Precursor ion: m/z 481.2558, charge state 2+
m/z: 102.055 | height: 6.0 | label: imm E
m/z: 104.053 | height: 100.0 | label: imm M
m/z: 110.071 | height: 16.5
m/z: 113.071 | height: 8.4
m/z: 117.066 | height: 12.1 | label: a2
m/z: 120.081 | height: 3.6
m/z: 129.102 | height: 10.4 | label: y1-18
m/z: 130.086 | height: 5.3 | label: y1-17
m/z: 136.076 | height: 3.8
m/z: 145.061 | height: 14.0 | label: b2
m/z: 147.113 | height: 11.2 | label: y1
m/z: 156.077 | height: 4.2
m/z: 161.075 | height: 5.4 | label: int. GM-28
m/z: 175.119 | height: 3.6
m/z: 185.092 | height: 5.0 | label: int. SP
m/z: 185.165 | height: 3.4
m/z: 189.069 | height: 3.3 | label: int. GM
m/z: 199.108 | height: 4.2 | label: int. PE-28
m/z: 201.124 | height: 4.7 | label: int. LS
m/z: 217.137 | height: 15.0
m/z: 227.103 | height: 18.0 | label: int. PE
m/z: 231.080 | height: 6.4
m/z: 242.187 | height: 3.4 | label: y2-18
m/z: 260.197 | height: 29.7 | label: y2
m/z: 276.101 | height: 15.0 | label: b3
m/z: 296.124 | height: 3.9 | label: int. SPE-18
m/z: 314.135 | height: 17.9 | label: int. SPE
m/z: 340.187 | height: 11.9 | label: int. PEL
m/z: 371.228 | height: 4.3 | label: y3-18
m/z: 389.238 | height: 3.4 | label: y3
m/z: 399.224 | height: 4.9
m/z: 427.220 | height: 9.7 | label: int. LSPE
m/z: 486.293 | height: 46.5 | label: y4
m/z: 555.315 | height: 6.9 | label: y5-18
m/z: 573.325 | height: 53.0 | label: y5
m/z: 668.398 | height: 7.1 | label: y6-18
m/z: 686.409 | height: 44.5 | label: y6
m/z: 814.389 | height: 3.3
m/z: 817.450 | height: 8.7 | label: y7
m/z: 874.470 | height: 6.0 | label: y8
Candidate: SGMLSPELK
Assignment confidence: very high, 99%
Could also be: none close
PTMs: none; Elemental formula: C41H72N10O14S; Bonds covered: 8 of 8; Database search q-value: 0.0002; Cleavage: one end was not made by the enzyme

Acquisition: The protease here was trypsin. Precursors were fragmented using HCD.